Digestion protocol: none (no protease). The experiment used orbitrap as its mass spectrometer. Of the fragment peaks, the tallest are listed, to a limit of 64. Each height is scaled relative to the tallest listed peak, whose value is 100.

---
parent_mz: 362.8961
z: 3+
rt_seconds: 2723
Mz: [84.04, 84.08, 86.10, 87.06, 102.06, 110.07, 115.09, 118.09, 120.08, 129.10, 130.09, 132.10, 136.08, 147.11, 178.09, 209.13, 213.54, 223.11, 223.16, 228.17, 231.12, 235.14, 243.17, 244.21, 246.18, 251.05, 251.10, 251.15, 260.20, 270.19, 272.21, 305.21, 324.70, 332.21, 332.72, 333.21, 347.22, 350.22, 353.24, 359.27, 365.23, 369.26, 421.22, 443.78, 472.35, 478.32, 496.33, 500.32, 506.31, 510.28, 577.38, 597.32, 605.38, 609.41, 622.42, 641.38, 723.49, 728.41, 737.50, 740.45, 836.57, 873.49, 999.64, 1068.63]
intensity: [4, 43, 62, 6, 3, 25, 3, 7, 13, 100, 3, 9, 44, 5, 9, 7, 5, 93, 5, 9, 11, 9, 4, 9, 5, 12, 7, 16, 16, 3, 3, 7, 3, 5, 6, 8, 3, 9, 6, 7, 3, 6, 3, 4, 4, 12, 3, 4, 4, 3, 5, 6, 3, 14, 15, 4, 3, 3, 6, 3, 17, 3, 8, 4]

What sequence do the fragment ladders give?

Charge 3+ and m/z 362.8961 put the neutral mass of the precursor at 1085.666 Da.

y series | from C-terminus | start H2O + H+ (19.018):
y1 132.10: +113.08 = L/I
y2 260.20: +128.10 = K
y3 359.27: +99.07 = V
y4 472.35: +113.08 = L/I
y5 609.41: +137.06 = H
y6 737.50: +128.09 = K
y7 836.57: +99.07 = V
y8 999.64: +163.07 = Y
The whole peptide (MH+) lies 87.03 above the last y ion, matching S

b ions read from the N-terminal end; the starting point is a proton (1.007):
b2 251.10: +250.09 = a gap that may be C + F, or S + Y (this step gives no order)
b ion 728.41: +477.31 = an unread stretch
What remains between the final b ion and the whole peptide (MH+, less water)? 340.25 = an unread stretch

This spectrum was matched to SYVKHLVKL, which has a computed mass of 1085.660 Da. Note that the steps do not separate L from I.

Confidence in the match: 0.99
Fragment ions: 84.08 = imm(K-NH3), 86.10 = imm(L/I), 110.07 = imm(H), 132.10 = y1, 136.08 = imm(Y), 223.11 = a2, 223.16 = int HL-CO, 228.17 = int VK, 231.12 = b4-NH3++, 243.17 = y2-NH3, 251.10 = b2, 251.15 = int HL, 260.20 = y2, 305.21 = y5++, 350.22 = int HLV, 359.27 = y3, 365.23 = int VKH, 369.26 = y6++, 472.35 = y4, 478.32 = int VKHL, 500.32 = y8++, 597.32 = b5-H2O, 609.41 = y5, 728.41 = b6, 737.50 = y6, 836.57 = y7, 999.64 = y8